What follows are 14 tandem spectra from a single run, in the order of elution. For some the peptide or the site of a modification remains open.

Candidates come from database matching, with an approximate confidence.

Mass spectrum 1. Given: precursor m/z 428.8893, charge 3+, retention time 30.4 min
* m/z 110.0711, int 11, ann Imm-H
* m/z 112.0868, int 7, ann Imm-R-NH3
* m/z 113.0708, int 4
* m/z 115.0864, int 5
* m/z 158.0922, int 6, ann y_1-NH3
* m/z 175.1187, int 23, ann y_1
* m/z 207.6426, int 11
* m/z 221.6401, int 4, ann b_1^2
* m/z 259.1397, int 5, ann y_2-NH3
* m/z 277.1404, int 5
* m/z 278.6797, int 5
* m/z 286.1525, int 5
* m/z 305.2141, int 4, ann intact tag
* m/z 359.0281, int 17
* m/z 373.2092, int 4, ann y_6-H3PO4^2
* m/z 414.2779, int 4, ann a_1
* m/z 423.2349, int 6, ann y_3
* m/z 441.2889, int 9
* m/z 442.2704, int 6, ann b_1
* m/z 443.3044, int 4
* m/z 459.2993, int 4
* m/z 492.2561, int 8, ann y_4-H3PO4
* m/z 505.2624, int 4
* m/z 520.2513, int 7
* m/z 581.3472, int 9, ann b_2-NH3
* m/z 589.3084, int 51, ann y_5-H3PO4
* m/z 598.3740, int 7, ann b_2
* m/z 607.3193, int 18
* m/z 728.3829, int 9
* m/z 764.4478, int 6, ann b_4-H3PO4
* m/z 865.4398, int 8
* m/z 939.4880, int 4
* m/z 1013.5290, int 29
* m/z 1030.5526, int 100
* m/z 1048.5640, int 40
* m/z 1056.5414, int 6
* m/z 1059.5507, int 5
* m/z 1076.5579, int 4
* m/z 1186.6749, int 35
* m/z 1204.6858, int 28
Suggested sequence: [+304.2071]-HRPS[+79.9663]FTR
Confidence in the match: 99%
Calculated mass: 1283.6461 Da | Mass error: +0.0 ppm | Bond coverage: 4 of 6 | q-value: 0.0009

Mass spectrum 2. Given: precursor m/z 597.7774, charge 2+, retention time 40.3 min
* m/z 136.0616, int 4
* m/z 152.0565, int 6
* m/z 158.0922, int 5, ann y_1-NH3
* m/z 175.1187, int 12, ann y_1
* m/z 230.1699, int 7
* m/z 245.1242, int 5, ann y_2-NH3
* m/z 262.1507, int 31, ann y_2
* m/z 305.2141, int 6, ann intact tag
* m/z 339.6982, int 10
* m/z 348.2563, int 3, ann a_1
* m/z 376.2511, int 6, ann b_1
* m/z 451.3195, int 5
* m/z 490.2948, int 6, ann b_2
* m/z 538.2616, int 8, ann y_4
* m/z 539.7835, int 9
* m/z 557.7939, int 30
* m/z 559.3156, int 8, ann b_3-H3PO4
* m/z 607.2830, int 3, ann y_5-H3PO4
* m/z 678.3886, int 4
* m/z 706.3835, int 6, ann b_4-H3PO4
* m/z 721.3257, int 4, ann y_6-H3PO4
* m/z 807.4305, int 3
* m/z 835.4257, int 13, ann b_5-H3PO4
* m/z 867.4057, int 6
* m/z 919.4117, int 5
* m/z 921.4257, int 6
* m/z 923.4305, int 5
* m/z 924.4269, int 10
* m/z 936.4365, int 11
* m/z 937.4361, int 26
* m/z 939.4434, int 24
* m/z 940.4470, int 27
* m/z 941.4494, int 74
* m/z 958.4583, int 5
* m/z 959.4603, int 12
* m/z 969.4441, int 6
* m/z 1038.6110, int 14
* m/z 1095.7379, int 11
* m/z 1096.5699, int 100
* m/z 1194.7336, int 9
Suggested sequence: [+304.2071]-ANS[+79.9663]FESR
Confidence in the match: 99%
Calculated mass: 1193.5403 Da | Mass error: -0.0 ppm | Bond coverage: 5 of 6 | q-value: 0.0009

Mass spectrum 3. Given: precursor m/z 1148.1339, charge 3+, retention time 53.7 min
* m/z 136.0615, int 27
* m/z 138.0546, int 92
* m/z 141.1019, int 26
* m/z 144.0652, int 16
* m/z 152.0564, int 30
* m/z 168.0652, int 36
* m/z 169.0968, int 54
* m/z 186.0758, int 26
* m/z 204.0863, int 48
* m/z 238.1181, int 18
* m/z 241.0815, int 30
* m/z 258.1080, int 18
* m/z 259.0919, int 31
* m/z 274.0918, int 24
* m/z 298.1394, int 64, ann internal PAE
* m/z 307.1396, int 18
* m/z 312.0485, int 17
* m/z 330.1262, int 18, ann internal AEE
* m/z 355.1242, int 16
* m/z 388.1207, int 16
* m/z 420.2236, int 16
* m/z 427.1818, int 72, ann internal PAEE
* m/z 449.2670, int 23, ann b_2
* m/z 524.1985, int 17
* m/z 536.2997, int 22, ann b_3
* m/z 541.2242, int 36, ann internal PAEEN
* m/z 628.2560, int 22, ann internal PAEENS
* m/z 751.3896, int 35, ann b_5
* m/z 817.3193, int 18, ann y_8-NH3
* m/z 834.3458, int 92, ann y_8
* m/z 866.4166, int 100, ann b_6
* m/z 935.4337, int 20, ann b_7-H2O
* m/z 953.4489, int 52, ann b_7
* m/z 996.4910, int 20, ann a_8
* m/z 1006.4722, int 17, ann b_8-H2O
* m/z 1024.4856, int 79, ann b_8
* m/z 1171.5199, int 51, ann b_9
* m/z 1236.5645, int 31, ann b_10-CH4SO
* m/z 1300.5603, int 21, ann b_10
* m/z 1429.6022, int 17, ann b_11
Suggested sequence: [+304.2071]-GSSSQDSAM[+15.9949]EEEEQGGGSSS[+79.9663]PALPAEENSTS
Confidence in the match: 65%
Alternatives: [+304.2071]-GSSSQDSAM[+15.9949]EEEEQGGGSS[+79.9663]SPALPAEENSTS (confidence 10%); [+304.2071]-GSSSQDSAM[+15.9949]EEEEQGGGS[+79.9663]SSPALPAEENSTS (confidence 10%)
The fragments leave the site open.

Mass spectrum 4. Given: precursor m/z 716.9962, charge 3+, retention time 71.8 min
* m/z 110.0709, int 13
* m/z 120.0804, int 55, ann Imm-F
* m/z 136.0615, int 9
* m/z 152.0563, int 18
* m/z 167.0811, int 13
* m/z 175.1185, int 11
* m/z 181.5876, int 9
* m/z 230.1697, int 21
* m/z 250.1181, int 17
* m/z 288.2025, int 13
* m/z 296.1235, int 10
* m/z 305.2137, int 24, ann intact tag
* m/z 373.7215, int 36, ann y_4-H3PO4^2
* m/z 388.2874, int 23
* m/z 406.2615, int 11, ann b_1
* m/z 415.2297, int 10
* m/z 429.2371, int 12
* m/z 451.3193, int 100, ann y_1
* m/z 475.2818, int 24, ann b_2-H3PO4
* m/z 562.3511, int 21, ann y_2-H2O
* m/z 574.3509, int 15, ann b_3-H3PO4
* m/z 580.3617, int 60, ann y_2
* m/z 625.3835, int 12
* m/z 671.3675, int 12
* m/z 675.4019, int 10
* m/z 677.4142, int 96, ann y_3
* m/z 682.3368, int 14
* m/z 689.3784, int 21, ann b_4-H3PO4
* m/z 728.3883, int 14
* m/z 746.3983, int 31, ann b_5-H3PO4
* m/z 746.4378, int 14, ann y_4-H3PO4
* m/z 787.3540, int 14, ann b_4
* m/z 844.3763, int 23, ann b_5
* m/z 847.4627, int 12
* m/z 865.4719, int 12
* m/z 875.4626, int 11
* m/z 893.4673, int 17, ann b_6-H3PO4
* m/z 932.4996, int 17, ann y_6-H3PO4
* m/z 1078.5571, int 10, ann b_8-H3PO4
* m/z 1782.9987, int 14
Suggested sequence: [+304.2071]-TS[+79.9663]VDGFQGES[+79.9663]PEK[+304.2071]
Confidence in the match: 98%
Calculated mass: 2147.9674 Da | Mass error: -0.3 ppm | Bond coverage: 6 of 12 | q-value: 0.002

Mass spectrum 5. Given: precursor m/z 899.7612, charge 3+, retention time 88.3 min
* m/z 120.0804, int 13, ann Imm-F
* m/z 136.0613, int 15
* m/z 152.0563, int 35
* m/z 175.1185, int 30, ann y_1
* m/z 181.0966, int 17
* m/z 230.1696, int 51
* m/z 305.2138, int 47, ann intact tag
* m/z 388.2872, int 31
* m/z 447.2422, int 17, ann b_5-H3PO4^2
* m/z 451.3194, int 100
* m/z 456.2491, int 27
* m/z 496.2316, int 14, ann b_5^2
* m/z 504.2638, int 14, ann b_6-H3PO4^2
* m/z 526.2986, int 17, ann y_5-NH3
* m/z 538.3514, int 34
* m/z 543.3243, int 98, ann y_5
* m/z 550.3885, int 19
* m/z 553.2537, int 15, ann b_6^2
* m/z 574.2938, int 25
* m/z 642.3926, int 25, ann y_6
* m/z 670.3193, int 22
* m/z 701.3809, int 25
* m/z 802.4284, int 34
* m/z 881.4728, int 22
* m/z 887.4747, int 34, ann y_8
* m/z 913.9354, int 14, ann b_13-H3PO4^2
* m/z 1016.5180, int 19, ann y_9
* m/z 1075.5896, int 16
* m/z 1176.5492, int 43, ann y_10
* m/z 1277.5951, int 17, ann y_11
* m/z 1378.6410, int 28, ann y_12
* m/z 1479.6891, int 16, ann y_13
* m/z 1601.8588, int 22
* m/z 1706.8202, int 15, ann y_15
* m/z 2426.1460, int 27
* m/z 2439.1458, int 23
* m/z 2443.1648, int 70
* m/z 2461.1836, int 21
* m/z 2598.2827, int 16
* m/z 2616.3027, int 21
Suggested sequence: [+304.2071]-T[+79.9663]RSFDNLTTTC[+57.0215]ENMVPLASR
Confidence in the match: 60%
Alternatives: [+304.2071]-TRS[+79.9663]FDNLTTTC[+57.0215]ENMVPLASR (confidence 35%)
The fragments leave the site open.

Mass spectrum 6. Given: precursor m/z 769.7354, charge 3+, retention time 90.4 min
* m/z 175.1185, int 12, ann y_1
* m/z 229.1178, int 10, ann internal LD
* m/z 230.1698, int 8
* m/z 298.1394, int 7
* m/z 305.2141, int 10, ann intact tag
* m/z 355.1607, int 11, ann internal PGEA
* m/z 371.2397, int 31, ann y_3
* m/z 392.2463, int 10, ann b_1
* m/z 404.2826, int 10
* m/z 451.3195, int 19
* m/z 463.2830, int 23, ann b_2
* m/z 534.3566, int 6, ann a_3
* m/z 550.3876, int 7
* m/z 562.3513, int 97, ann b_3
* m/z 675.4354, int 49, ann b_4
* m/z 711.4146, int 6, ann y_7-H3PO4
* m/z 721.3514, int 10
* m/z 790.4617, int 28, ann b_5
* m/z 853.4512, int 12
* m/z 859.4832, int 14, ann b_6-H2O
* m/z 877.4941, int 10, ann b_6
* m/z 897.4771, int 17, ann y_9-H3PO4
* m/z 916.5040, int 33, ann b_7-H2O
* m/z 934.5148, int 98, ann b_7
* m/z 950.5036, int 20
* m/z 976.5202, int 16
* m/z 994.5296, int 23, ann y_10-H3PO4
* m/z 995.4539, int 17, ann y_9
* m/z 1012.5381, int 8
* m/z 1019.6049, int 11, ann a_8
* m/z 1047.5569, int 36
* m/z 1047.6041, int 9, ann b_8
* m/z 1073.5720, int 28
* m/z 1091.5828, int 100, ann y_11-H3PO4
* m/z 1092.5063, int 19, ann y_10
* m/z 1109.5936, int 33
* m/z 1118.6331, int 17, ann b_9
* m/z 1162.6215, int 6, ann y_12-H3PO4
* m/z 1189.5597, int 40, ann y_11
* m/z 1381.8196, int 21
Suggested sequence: [+304.2071]-SAVLDSGLAPPGEAVTS[+79.9663]PVR
Confidence in the match: 90%
Alternatives: [+304.2071]-SAVLDSGLAPPGEAVT[+79.9663]SPVR (confidence 10%)
The fragments leave the site open.
Calculated mass: 2306.1844 Da | Mass error: -0.0 ppm | Bond coverage: 13 of 19

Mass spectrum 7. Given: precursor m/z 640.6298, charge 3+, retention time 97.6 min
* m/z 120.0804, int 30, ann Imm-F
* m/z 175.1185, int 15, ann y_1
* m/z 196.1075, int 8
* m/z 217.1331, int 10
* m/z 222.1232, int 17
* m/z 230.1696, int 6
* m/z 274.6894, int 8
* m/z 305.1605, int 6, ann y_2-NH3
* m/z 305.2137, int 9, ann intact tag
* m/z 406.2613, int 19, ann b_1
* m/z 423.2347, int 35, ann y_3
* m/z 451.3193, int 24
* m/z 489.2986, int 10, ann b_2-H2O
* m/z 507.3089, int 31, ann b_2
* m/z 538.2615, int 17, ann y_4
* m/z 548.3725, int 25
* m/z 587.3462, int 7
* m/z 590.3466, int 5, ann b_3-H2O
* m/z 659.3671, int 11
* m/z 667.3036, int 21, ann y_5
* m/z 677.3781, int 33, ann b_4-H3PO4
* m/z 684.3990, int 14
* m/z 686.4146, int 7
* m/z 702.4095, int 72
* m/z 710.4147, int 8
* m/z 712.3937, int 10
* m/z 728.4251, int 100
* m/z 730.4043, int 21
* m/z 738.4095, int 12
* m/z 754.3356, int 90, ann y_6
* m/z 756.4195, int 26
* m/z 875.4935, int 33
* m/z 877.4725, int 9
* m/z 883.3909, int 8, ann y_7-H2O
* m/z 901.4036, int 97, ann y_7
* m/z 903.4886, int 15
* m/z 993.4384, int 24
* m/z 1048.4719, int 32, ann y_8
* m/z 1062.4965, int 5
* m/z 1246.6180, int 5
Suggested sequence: [+304.2071]-TTTS[+79.9663]PFFSEDTFR
Confidence in the match: 75%
Alternatives: [+304.2071]-TTT[+79.9663]SPFFSEDTFR (confidence 25%)
The fragments leave the site open.

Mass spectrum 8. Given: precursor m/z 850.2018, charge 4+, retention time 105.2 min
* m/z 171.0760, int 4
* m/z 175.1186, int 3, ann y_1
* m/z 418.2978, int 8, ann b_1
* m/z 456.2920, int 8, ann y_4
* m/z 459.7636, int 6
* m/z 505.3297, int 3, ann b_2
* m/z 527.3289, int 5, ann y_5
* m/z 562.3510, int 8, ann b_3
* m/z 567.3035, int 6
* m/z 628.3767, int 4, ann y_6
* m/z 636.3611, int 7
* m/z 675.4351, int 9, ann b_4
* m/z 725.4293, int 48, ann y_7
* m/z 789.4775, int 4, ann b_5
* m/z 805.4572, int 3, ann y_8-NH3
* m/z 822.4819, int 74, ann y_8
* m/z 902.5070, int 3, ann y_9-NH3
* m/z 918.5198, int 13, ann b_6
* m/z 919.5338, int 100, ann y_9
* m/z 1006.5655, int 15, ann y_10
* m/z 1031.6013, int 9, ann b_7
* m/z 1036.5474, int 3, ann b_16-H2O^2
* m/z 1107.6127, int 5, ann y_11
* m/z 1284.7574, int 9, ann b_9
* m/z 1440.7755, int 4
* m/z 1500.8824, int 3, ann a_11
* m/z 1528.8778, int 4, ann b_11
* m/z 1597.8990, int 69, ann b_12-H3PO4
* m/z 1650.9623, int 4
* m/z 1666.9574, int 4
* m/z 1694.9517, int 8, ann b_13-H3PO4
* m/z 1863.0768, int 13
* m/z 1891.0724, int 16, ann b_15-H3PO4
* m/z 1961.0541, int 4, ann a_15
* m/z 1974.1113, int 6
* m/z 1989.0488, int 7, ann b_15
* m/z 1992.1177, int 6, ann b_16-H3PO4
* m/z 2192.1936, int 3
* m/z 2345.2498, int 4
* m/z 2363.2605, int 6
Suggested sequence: [+304.2071]-LSGINEIPRPFS[+79.9663]PPVTSNTSPPPTAPLAR
Confidence in the match: 98%
Calculated mass: 3396.7767 Da | Mass error: +0.4 ppm | Bond coverage: 19 of 28

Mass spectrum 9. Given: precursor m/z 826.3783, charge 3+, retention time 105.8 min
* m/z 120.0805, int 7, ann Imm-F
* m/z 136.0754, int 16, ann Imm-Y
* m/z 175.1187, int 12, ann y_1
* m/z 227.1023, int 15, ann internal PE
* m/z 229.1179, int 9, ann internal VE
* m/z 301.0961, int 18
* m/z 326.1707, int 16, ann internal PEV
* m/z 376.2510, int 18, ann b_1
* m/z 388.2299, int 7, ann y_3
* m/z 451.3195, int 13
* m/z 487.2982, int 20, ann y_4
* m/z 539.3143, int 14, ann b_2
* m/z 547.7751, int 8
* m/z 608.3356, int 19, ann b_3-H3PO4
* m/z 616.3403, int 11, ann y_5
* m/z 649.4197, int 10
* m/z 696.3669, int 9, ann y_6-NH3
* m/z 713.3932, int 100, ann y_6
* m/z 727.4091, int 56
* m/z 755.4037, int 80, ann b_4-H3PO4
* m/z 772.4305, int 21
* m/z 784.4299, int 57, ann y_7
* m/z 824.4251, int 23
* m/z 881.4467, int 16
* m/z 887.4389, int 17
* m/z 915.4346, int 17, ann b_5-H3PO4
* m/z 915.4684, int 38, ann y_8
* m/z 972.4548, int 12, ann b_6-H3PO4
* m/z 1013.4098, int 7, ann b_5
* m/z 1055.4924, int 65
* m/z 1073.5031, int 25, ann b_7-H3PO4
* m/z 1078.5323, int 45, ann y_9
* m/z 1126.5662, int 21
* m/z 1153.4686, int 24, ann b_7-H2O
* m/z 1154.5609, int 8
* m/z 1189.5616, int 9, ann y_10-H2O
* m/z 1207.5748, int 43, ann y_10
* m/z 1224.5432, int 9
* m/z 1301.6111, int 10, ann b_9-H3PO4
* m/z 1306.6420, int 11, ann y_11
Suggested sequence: [+304.2071]-AYS[+79.9663]FC[+57.0215]GTVEYMAPEVVNR
Confidence in the match: 99%
Calculated mass: 2476.1129 Da | Mass error: +0.1 ppm | Bond coverage: 13 of 17 | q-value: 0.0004

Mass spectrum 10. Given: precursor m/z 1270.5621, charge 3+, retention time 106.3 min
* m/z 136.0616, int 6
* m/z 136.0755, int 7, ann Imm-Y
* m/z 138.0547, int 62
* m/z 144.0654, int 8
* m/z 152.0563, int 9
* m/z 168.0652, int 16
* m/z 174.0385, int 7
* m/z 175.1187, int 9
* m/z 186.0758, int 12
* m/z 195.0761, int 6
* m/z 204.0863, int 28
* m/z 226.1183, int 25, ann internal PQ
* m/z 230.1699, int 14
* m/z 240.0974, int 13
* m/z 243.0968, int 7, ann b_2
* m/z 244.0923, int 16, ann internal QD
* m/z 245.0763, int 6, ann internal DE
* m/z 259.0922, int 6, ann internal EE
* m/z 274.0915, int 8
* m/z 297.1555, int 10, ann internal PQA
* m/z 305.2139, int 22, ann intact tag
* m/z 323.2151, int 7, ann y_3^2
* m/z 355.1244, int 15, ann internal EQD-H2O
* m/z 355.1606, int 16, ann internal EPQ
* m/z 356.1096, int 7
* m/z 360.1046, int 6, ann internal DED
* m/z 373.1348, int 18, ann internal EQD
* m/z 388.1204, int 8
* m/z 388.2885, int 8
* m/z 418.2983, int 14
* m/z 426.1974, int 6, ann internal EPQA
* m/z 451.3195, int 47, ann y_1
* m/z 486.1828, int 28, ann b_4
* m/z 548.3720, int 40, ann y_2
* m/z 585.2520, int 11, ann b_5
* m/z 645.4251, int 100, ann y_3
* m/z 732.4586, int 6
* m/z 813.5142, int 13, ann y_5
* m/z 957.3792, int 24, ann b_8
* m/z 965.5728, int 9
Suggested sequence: [+42.0106]-AEQDVENELLDYDEDEEPQAPQEST[+79.9663]PAPPK[+304.2071]
Confidence in the match: 55%
Alternatives: [+42.0106]-AEQDVENELLDYDEDEEPQAPQES[+79.9663]TPAPPK[+304.2071] (confidence 35%)
The fragments leave the site open.

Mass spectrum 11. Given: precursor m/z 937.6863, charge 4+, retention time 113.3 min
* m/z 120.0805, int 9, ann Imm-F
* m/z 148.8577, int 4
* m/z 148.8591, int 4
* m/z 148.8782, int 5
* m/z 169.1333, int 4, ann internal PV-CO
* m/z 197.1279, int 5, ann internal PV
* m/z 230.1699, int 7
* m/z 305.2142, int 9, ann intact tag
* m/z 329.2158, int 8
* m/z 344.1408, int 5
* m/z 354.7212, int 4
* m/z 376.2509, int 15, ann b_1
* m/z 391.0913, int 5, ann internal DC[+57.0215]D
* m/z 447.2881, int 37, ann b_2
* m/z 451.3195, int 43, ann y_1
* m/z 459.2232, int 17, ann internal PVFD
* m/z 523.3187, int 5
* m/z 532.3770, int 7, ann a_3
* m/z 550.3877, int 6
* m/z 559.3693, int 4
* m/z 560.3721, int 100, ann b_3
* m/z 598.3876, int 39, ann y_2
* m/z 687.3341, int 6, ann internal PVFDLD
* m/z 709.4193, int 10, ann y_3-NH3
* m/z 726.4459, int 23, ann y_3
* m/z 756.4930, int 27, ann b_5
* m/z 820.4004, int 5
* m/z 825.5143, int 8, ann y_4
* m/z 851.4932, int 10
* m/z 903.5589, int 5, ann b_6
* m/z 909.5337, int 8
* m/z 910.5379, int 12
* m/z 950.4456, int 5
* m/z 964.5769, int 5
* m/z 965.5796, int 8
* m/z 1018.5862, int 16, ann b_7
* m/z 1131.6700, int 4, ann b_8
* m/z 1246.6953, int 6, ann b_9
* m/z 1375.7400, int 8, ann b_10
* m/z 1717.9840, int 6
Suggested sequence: [+304.2071]-AAIPVFDLDESS[+79.9663]QDSSEQTQDC[+57.0215]DVQFK[+304.2071]
Confidence in the match: 20%
Alternatives: [+304.2071]-AAIPVFDLDES[+79.9663]SQDSSEQTQDC[+57.0215]DVQFK[+304.2071] (confidence 20%); [+304.2071]-AAIPVFDLDESSQDS[+79.9663]SEQTQDC[+57.0215]DVQFK[+304.2071] (confidence 20%); [+304.2071]-AAIPVFDLDESSQDSS[+79.9663]EQTQDC[+57.0215]DVQFK[+304.2071] (confidence 20%)
The fragments leave the site open.

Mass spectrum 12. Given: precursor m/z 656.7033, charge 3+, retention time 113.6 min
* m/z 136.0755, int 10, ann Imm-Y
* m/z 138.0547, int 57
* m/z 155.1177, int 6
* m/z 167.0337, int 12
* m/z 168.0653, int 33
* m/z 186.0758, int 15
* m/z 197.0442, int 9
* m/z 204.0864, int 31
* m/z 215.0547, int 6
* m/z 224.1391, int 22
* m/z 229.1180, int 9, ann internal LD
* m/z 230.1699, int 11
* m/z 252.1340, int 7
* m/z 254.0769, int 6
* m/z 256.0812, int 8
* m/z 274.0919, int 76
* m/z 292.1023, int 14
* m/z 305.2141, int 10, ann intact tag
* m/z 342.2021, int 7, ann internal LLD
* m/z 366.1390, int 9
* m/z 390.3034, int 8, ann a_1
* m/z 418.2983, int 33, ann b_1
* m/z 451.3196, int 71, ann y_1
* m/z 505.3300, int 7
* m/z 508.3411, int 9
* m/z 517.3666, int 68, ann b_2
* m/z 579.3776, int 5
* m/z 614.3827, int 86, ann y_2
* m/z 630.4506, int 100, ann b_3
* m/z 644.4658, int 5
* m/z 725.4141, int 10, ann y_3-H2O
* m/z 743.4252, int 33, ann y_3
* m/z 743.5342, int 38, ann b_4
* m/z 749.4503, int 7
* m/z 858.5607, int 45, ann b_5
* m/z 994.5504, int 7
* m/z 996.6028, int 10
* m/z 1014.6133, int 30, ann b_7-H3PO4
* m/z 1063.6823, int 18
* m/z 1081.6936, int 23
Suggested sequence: [+304.2071]-IVLLDSS[+79.9663]LEYK[+304.2071]
Confidence in the match: 60%
Alternatives: [+304.2071]-IVLLDS[+79.9663]SLEYK[+304.2071] (confidence 40%)
The fragments leave the site open.

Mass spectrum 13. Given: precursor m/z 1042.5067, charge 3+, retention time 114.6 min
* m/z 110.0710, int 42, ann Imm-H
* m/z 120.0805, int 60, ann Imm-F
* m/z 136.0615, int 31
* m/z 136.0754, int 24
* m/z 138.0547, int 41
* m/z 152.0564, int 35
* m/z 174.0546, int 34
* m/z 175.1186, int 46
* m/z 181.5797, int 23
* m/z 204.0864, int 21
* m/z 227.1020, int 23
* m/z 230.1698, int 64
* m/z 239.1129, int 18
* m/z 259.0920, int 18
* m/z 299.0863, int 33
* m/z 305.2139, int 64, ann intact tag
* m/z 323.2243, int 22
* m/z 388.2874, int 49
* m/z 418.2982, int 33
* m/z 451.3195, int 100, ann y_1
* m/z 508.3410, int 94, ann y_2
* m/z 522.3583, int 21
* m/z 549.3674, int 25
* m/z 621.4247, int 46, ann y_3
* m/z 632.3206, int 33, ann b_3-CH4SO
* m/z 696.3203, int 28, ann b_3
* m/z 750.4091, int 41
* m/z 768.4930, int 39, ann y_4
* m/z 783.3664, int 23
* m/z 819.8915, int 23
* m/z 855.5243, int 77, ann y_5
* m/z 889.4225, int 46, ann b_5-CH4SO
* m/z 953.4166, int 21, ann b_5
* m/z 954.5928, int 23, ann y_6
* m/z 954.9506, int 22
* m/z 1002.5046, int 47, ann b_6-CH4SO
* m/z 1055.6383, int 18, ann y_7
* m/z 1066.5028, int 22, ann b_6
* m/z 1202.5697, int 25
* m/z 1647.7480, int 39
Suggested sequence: [+304.2071]-M[+15.9949]EDQELMS[+79.9663]PEHTLETVSFLGK[+304.2071]
Confidence in the match: 80%
Alternatives: [+304.2071]-M[+15.9949]EDQELMSPEHT[+79.9663]LETVSFLGK[+304.2071] (confidence 15%)
The fragments leave the site open.

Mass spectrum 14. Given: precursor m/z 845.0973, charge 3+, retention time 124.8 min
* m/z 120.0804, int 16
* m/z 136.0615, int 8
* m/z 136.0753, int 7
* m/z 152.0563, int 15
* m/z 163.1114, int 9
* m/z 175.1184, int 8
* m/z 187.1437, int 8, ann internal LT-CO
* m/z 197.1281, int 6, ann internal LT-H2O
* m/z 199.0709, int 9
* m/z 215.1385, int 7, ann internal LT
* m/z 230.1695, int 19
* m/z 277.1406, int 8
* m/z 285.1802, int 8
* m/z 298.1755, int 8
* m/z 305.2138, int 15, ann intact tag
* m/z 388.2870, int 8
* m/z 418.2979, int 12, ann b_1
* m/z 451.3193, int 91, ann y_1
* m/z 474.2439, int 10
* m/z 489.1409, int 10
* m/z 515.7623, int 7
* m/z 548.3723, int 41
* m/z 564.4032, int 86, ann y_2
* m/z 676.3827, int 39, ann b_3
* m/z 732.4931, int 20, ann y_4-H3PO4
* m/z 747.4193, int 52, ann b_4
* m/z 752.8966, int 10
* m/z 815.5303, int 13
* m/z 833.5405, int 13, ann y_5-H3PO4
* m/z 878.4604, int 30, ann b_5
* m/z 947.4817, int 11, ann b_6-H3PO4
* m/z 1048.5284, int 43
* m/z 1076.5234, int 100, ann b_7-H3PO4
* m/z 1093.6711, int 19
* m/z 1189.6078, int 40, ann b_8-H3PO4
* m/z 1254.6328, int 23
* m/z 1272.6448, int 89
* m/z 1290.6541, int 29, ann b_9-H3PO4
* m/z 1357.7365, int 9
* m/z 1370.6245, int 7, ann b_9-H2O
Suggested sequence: [+304.2071]-LEEAMS[+79.9663]ELTLTTS[+79.9663]VLK[+304.2071]
Confidence in the match: 95%
Alternatives: [+304.2071]-LEEAMS[+79.9663]ELTLTT[+79.9663]SVLK[+304.2071] (confidence 5%)
The fragments leave the site open.
Calculated mass: 2532.2696 Da | Mass error: +0.2 ppm | Bond coverage: 6 of 15

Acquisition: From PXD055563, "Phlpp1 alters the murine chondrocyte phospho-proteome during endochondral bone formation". The material is from Mus musculus. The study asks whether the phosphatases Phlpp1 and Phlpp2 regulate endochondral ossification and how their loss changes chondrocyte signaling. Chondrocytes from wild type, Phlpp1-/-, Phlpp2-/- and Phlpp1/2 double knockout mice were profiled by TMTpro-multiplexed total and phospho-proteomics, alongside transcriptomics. Proteins were digested with trypsin. Measurements were performed with Orbitrap Fusion Lumos as the instrument.